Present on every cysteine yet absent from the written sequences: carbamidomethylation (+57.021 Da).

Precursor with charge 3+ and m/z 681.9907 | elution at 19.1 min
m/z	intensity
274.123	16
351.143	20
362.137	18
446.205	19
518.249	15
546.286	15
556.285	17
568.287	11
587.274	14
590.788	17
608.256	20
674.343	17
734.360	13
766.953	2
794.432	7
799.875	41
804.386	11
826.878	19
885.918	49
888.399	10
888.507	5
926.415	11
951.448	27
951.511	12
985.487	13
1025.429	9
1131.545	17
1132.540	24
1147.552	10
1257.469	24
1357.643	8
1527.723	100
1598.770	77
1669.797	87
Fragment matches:
  1527.723 y13
  1669.797 y15
  1598.770 y14
  885.918 y16²⁺
  799.875 y14²⁺
  951.448 y17²⁺
  1132.540 y10-NH3 M+1
  826.878 y15-NH3²⁺
  446.205 b5
  1131.545 y10-NH3
  274.123 b3
  926.415 b18-H2O²⁺
Interpretation: AAMTAAYDTQARPEYASAR
Certainty: 90%
Mods: none
Chemical formula: C86H134N26O30S
Calculated monoisotopic mass: 2042.9480 Da
Bonds covered: 5 of 18
Protein: methylcrotonoyl-CoA carboxylase (CHLRE_03g181200v5, A0A2K3DXT5)
Species: Chlamydomonas reinhardtii
Observed mass: 2042.950 Da
Residues whose order the peaks leave open: Y7-R19

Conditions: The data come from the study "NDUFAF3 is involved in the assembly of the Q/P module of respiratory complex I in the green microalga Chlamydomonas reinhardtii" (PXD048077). Sample organism: Chlamydomonas reinhardtii. The sample: material: purified mitochondria; extract: immunoprecipitation eluate. Proteins were subjected to digestion with trypsin. Instrument | Q Exactive.